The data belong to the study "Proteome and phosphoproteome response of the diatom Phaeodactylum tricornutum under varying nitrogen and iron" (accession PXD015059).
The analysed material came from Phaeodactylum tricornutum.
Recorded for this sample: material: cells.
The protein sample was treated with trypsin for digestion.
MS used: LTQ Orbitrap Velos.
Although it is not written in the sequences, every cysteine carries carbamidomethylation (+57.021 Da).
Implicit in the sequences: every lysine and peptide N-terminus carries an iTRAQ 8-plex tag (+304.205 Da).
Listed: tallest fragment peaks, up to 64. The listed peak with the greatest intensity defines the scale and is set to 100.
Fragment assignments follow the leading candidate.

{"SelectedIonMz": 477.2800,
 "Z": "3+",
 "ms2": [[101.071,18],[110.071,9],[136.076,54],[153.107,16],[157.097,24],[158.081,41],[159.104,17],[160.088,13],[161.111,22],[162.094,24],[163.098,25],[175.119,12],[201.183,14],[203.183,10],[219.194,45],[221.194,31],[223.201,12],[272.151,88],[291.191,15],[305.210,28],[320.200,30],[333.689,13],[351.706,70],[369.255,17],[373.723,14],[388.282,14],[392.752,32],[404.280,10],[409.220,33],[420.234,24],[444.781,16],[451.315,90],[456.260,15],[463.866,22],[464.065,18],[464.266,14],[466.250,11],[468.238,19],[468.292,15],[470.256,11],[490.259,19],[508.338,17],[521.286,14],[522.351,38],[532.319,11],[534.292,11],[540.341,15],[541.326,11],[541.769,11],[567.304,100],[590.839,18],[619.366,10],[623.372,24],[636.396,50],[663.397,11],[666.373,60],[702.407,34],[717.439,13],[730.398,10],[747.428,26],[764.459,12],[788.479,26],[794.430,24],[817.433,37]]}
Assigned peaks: y1 +K 451.315 | y2 +A 522.351 | y3 +N 636.396 | y4 +Q 764.459 | b1 +D 420.234 | b2 +F 567.304 | b3 +V 666.373 | b4 +Q 794.430 | y3-NH3 619.366 | y4-NH3 747.428 | Q immonium 101.071 | cleaved tag 305.210
Top candidate: DFVQNAK, 0.99
Molecular formula: C50[13C]14H104N16[15N]2O18; Calculated mass: 1428.8186 Da; Error: -0.3 ppm; Bond coverage: 6 of 6; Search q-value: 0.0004; Residues whose order the peaks leave open: none